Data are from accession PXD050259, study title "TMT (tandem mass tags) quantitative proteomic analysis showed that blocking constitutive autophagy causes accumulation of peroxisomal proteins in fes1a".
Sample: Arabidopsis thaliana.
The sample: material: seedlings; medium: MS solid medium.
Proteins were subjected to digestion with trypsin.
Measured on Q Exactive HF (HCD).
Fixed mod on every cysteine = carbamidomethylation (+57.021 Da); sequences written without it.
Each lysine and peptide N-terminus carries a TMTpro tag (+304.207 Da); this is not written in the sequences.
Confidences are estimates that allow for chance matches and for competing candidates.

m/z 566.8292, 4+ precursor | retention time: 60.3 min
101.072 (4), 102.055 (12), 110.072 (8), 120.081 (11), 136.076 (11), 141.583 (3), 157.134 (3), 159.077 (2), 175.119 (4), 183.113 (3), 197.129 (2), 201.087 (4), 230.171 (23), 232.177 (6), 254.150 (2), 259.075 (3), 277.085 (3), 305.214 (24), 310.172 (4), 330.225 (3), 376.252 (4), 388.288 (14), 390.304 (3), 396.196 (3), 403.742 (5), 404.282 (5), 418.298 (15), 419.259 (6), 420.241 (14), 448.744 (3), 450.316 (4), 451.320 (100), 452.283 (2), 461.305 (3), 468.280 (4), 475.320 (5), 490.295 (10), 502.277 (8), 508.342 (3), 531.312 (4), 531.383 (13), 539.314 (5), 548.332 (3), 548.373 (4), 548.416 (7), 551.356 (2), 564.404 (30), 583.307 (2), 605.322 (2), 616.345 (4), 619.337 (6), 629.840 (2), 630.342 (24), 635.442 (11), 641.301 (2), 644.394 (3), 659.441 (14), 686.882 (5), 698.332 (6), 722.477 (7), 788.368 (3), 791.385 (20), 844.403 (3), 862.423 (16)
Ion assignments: 451.320: y1 | 564.404: y2 | 468.280: b1 | 583.307: b2 | 698.332: b3 | 630.342: b5++ | 686.882: b6++ | 101.072: imm Q | 102.055: imm E | 136.076: imm Y | 305.214: intact tag
Top candidate: YDDEKLAEQLK (confidence 0.99)
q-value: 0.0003
Neutral mass: 2263.288 Da
Order not shown by the fragments: E4-K5, A7-Q9